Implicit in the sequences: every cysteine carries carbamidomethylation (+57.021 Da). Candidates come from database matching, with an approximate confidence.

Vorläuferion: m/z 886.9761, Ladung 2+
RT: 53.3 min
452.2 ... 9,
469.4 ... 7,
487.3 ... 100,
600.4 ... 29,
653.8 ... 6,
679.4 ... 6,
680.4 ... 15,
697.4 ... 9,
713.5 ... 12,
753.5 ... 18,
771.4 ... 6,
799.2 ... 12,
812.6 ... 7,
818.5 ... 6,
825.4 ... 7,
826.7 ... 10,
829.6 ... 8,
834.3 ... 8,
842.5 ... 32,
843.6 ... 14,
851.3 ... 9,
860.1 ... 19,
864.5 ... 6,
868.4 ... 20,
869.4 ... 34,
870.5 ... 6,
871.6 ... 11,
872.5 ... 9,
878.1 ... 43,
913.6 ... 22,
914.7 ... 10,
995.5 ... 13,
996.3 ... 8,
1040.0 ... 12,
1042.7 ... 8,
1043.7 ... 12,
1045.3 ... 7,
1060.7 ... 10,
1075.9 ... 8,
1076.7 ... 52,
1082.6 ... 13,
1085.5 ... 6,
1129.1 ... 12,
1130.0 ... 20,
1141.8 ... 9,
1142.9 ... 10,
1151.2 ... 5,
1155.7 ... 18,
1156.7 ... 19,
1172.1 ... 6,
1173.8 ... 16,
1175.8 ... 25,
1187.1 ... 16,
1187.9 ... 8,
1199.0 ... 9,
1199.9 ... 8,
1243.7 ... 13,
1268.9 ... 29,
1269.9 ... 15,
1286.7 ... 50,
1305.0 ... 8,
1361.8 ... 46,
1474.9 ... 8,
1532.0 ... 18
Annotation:
* 487.3 = y4
* 600.4 = y5 +L
* 713.5 = y6 +L
* 842.5 = y7 +E
* 913.6 = y8 +A
* 1076.7 = y9 +Y
* 1175.8 = y10 +V
* 1305.0 = y11 +E
* 1361.8 = y12 +G
* 1474.9 = y13 +I
* 1532.0 = y14 +G
* 697.4 = b7
* 1060.7 = b10 +YAE
* 1173.8 = b11 +L
* 1286.7 = b12 +L
* 452.2 = b5-NH3
* 679.4 = b7-H2O
* 680.4 = b7-NH3
* 1042.7 = b10-H2O
* 1043.7 = b10-NH3
* 1155.7 = b11-H2O
* 1156.7 = b11-NH3
* 1268.9 = b12-H2O
* 878.1 = p-H2O 2+
* 843.6 = y7 isotope
* 914.7 = y8 isotope
* 1269.9 = b12-H2O isotope
Proposed peptides:
1) QLGIGEVYAELLPQDK	99%
PTMs: none
Theoretical neutral mass: 1771.9356 Da
Backbone bonds with an ion: 11 of 15
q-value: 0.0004
Taxon: Bacillus subtilis

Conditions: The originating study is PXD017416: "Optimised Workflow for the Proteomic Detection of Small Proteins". The specimen is from Bacillus subtilis subsp. subtilis str. 168. The sample: strain: 168 trp+; material: cells (intracellular proteins); extract: Lys-C digest; method: LTQ Orbitrap Elite, CID. Fragmentation technique: CID. Fragment tolerance: 0.5 m/z.